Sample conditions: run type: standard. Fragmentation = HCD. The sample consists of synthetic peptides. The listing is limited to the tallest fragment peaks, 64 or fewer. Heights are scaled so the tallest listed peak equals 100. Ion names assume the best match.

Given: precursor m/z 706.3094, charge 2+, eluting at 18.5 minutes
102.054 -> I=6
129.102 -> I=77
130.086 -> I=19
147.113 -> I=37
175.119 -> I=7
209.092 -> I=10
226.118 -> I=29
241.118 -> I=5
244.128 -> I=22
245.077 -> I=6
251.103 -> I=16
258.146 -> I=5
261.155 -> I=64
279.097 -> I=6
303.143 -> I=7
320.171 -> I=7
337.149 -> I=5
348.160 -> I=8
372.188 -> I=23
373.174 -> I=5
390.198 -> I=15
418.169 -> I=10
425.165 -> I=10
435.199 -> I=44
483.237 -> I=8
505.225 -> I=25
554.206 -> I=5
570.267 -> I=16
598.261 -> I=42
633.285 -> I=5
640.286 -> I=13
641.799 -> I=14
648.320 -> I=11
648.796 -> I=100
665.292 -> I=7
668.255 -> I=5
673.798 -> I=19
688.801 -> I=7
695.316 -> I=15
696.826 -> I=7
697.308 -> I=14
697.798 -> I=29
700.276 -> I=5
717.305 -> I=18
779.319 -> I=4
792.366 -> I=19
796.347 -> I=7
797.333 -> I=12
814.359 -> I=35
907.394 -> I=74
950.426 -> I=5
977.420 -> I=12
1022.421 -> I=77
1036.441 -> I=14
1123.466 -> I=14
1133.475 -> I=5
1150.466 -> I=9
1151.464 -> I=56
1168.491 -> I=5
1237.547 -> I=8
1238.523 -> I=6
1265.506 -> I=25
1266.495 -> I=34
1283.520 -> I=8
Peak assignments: 147.11 y1, 261.16 y2, 390.20 y3, 505.23 y4, 717.31 y6, 814.36 y7, 977.42 y8, 648.80 y10++, 279.10 b2, 435.20 b3, 598.26 b4, 695.32 b5, 348.16 b5++, 792.37 b6, 907.39 b7, 1022.42 b8, 1151.46 b9, 1265.51 b10, 129.10 y1-H2O, 130.09 y1-NH3, 244.13 y2-NH3, 372.19 y3-H2O, 373.17 y3-NH3, 700.28 y6-NH3, 796.35 y7-H2O, 797.33 y7-NH3, 640.29 y10-NH3++, 418.17 b3-NH3, 251.10 a2, 570.27 a4, 1123.47 a9, 697.31 precursor-H2O++, 697.80 precursor-NH3++, 245.08 int DE, 320.17 int YR, 425.17 int PPDD, 483.24 int YRY, 554.21 int PPDDE, 668.26 int PPDDEN, 102.05 Imm-E
Suggested sequence: DYRYPPDDENK
Probability correct: 0.99
PTMs: none
Theoretical neutral mass: 1410.6052 Da
Intensity explained: 81%
Bonds covered: 10 of 10
Observed mass: 1410.604 Da
Stretches of unproven order: none